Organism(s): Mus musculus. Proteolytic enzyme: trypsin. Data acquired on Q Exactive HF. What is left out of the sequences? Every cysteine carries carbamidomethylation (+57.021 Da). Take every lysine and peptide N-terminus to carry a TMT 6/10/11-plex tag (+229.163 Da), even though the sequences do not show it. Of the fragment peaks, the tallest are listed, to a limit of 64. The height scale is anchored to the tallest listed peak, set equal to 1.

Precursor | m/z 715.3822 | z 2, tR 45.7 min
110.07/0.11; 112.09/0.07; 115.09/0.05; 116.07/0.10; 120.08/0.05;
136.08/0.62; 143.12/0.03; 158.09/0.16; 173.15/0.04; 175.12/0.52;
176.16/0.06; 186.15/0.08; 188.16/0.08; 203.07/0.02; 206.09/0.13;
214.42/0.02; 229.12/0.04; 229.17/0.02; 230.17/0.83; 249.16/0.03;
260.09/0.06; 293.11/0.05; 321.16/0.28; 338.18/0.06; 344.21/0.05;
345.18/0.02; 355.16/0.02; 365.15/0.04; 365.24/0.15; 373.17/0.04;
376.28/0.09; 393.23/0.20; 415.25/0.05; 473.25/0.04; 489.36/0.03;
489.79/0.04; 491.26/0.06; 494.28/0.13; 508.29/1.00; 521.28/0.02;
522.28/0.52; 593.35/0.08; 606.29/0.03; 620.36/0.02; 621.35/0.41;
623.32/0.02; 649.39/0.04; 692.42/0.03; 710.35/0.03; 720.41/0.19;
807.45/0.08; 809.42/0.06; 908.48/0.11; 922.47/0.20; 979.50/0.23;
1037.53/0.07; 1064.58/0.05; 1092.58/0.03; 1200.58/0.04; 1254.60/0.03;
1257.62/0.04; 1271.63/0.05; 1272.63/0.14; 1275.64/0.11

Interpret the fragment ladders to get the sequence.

A neutral mass of 1428.750 Da follows from the precursor at m/z 715.3822 with charge 2+.

y series (read from the C-terminus; start 19.018, water plus a proton):
y1 175.12: +156.10 = R
y2 338.18: +163.06 = Y
y4 508.29: +170.11 = a gap that may be A + V, or G + L/I (this step gives no order)
y5 623.32: +115.03 = D
y6 710.35: +87.03 = S
y7 809.42: +99.07 = V
y8 908.48: +99.06 = V
y9 1037.53: +129.05 = E
End of the y ladder to MH+: 392.23 = Y with the terminal +229.16

b ladder, starting at 1.007 for a proton, read from the N-terminus:
b1 393.23: +392.22 = Y with the terminal +229.16
b2 522.28: +129.05 = E
b3 621.35: +99.07 = V
b4 720.41: +99.06 = V
b5 807.45: +87.04 = S
b6 922.47: +115.02 = D
b7 979.50: +57.03 = G
b8 1092.58: +113.08 = L/I
Whole peptide (MH+, less water) minus the last b ion: 319.17 = a gap that may be R + Y (this step gives no order)

The match is YEVVSDGLYR (calculated mass 1428.745 Da). The steps do not tell L from I, so the letters chosen there are not shown by the ladders.

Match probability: 99%
What each peak is: y(4)+ at 508.29, tag ion at 230.17, imm. Y at 136.08, y(1)+ at 175.12, b(2)+ at 522.28, b(3)+ at 621.35, y(2)-NH3+ at 321.16, b(7)+ at 979.50, b(1)+ at 393.23, b(6)+ at 922.47, b(4)+ at 720.41, y(1)-NH3+ at 158.09, a(1)+ at 365.24, a(2)+ at 494.28, y(8)+ at 908.48, a(3)+ at 593.35, b(5)+ at 807.45, imm. R-NH3 at 112.09, y(9)+ at 1037.53, y(7)+ at 809.42, y(2)+ at 338.18, y(4)-NH3+ at 491.26, int(SDG) at 260.09, a(8)+ at 1064.58, int(EV) at 229.12, int(SDGL) at 373.17, b(8)+ at 1092.58, y(6)+ at 710.35, y(5)-NH3+ at 606.29, a(4)+ at 692.42, y(5)+ at 623.32, int(SD) at 203.07